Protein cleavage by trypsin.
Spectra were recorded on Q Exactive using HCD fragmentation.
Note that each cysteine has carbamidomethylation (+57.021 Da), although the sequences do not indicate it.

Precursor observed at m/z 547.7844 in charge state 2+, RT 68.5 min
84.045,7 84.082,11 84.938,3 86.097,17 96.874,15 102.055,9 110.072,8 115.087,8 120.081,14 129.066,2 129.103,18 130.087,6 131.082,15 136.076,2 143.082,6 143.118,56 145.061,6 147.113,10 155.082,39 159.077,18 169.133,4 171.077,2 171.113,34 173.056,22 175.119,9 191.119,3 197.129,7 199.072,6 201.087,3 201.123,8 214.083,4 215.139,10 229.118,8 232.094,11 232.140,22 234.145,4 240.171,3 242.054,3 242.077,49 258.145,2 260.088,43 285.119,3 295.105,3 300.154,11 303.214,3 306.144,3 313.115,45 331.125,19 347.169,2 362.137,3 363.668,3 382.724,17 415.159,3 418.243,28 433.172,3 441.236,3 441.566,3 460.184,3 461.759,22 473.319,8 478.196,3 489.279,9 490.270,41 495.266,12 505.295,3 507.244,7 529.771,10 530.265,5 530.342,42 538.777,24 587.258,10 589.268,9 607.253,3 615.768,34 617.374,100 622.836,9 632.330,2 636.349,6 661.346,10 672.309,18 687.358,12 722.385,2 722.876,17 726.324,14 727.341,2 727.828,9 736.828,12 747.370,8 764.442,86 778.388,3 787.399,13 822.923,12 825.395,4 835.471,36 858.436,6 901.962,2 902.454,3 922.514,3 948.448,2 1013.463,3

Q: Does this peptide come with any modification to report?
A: No reportable modification.

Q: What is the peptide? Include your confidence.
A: DGSAFSGGLRK
Reliability: very strong

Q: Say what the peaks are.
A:
ion	m/z
imm(K-17)	84.08
imm(L/I)	86.10
imm(F)	120.08
y1-18	129.10
y1-17	130.09
int SA-28	131.08
int GL-28	143.12
a2	145.06
y1	147.11
int SA	159.08
int GL	171.11
b2	173.06
a3	232.09
b3-18	242.08
b3	260.09
y2	303.21
int SAF	306.14
b4-18	313.12
b4	331.13
y7^2	382.72
y8^2	418.24
b5-18	460.18
y9^2	461.76
y4	473.32
b5	478.20
y10^2	490.27
y5	530.34
parent-18^2	538.78
y6	617.37
y7	764.44
y8	835.47
y9	922.51
b10	948.45